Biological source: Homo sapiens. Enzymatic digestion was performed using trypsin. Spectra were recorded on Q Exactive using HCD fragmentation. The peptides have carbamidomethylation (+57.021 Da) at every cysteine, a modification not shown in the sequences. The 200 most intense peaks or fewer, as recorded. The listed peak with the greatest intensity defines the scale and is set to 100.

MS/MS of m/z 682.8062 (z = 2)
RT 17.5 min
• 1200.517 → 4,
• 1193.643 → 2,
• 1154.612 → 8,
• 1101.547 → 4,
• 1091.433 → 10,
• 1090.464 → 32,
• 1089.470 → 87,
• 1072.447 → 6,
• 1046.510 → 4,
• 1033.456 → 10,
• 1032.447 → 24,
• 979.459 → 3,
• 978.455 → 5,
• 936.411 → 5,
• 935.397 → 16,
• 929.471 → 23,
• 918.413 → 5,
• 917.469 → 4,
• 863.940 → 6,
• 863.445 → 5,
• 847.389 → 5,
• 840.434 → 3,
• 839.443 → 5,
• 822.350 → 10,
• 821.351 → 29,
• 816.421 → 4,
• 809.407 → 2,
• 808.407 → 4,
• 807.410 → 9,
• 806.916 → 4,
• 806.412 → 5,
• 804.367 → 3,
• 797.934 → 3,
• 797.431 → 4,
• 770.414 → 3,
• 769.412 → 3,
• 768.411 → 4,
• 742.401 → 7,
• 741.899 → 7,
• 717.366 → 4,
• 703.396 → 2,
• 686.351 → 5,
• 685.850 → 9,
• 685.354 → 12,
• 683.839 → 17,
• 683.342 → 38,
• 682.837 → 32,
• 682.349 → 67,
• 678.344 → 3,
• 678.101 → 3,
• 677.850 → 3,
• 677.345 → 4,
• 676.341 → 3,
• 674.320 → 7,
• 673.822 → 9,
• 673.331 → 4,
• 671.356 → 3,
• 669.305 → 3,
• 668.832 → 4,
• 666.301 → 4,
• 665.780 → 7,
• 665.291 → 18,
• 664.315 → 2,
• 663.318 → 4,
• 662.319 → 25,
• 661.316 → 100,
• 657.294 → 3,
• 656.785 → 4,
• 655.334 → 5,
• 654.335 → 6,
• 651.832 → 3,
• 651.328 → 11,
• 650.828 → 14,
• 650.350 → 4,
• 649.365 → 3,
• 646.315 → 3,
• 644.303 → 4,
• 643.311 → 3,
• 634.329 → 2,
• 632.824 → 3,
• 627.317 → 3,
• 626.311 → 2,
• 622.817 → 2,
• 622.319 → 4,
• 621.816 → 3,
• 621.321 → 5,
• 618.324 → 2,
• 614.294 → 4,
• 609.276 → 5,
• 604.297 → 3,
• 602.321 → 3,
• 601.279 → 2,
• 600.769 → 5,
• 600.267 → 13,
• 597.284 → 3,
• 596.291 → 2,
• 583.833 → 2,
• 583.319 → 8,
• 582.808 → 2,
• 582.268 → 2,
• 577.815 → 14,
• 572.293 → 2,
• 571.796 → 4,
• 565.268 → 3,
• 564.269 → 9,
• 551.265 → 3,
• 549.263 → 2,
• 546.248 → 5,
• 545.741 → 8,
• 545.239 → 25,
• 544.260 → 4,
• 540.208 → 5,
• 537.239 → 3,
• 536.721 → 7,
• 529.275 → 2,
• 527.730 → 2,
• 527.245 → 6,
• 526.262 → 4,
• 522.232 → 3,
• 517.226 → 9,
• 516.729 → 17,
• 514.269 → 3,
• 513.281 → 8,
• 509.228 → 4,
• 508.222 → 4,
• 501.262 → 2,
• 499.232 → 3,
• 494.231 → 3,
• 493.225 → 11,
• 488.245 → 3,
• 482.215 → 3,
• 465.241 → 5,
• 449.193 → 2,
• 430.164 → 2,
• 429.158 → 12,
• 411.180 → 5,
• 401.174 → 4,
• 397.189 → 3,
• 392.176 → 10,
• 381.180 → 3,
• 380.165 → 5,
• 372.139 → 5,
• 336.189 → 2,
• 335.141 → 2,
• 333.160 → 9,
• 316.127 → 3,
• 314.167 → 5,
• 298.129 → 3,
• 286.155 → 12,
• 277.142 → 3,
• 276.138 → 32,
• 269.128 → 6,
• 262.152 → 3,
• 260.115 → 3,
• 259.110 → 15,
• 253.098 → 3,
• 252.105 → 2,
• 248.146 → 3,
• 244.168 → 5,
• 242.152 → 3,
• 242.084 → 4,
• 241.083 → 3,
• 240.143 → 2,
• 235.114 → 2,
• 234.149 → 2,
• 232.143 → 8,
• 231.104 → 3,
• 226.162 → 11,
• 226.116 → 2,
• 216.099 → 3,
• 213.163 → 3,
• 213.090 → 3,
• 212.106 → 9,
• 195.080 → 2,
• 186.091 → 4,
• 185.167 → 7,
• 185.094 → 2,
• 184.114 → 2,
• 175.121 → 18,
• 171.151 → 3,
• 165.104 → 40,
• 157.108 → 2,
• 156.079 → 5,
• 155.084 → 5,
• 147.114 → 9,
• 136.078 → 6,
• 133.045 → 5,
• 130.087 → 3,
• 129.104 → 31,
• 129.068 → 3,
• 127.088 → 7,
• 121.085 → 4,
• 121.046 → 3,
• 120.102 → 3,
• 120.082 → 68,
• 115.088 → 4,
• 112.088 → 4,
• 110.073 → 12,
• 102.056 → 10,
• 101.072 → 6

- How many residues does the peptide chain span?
  Number of residues: 12.

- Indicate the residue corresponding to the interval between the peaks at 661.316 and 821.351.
  With a residue mass of 160.031, cysteine (C) with carbamidomethylation matches the gap of 160.035.

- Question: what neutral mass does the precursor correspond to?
  It comes to 1363.598 Da, via (m/z − 1.00728) × 2.

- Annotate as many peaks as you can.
  175.121 = y1, 232.143 = y2, 392.176 = y3, 493.225 = y4, 564.269 = y5, 661.316 = y6, 821.351 = y7, 411.180 = y7^2, 935.397 = y8, 1032.447 = y9, 516.729 = y9^2, 1089.470 = y10, 545.239 = y10^2, 276.138 = b2, 333.160 = b3, 544.260 = b5, 643.311 = y6-18, 1072.447 = y10-17, 536.721 = y10-17^2, 600.267 = y11-18^2, 259.110 = b2-17, 127.088 = internal-GP-28, 155.084 = internal-GP, 186.091 = internal-QG, 212.106 = internal-PN, 269.128 = internal-GPN, 372.139 = internal-PNC, 397.189 = internal-QGPN, 429.158 = internal-GPNC, 101.072 = Imm-Q, 112.088 = Imm-R-17, 120.082 = Imm-F, 133.045 = Imm-C(cam), 121.085 = Imm-F 13C, 260.115 = b2-17 13C, 277.142 = b2 13C, 430.164 = internal-GPNC 13C, 494.231 = y4 13C, 545.741 = y10^2 13C, 546.248 = y10^2 13C2, 565.268 = y5 13C, 600.769 = y11-18^2 13C, 662.319 = y6 13C, 663.318 = y6 13C2, 664.315 = y6 13C3, 822.350 = y7 13C, 1033.456 = y9 13C, 1090.464 = y10 13C

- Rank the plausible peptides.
  1. FQGPNCPATCGR: 0.99

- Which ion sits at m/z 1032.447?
  At m/z 1032.447 the ion is y9, which denotes the last 9 residues (PNCPATCGR), charge 1+.

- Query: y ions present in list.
  y1, y2, y3, y4, y5, y6, y7, y8, y9 and y10.